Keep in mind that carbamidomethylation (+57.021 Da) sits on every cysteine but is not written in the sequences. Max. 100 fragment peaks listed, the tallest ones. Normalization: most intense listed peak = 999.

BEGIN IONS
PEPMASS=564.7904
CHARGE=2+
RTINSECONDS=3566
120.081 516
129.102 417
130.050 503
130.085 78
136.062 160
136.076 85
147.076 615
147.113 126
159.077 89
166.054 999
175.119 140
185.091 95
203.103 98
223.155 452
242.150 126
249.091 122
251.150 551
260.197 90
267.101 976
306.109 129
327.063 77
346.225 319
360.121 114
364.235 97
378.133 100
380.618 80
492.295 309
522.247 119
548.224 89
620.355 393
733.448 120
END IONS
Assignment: HILQQLETM[+15.9949] (99%)
Chemical formula: C48H81N13O16S | Calculated mass: 1127.5645 Da | Precursor error: +1.6 ppm | Explained intensity: 55% | Backbone bonds with an ion: 6 of 8 | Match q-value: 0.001 | Peptide ends: one end was not made by the enzyme | Order taken from the database: H1-I2, L6-E7
Assignments:
- 166.054: y(1) +M[+15.9949]
- 267.101: y(2) +T
- 251.150: b(2) +HI
- 364.235: b(3) +L
- 492.295: b(4) +Q
- 620.355: b(5) +Q
- 203.103: y(2)-CH4SO
- 249.091: y(2)-H2O
- 378.133: y(3)-H2O
- 346.225: b(3)-H2O
- 223.155: a(2)
- 242.150: int. LQ

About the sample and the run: Sampled organism(s): Arabidopsis thaliana. The sample: material: seedlings; genotype: expressing LTi6b-GFP; treatment: control bait LTi6b-GFP; time: 10 days old; extract: GFP-Trap immunoprecipitation, on-bead trypsin digest. Protein cleavage by trypsin. Acquired on Q Exactive with HCD.